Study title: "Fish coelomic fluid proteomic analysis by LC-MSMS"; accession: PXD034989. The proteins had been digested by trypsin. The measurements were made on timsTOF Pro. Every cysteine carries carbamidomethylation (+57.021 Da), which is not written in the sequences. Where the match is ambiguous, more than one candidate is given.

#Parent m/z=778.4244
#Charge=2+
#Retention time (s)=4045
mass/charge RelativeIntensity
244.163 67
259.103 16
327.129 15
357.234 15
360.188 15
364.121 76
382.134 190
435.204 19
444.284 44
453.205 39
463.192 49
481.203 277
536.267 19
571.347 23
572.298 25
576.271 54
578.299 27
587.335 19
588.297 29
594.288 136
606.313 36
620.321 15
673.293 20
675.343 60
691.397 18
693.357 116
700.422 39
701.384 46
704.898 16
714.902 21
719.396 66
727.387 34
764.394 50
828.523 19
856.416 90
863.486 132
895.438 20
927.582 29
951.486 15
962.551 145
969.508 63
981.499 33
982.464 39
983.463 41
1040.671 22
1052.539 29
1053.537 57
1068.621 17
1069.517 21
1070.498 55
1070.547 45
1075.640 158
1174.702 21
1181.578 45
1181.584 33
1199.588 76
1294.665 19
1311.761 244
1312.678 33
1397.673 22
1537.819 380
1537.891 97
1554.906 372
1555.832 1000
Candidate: EDHVIVYLTEIPK (50%) or EDHVLVYLTEIPK (50%)
Leucine and isoleucine cannot be told apart here.
Observed mass: 1554.834 Da
Marked peaks, assuming the first: 244.163: y2; 364.121: b3-18; 382.134: b3; 453.205: a4; 463.192: b4-18; 481.203: b4; 576.271: b5-18; 587.335: y5; 594.288: b5; 675.343: b6-18; 693.357: b6; 700.422: y6; 704.898: y12-18^2+; 856.416: b7; 863.486: y7; 951.486: b8-18; 962.551: y8; 969.508: b8; 1052.539: b9-18; 1070.547: b9; 1075.640: y9; 1174.702: y10; 1181.584: b10-18; 1199.588: b10; 1294.665: b11-18; 1311.761: y11; 1312.678: b11; 1555.832: precursor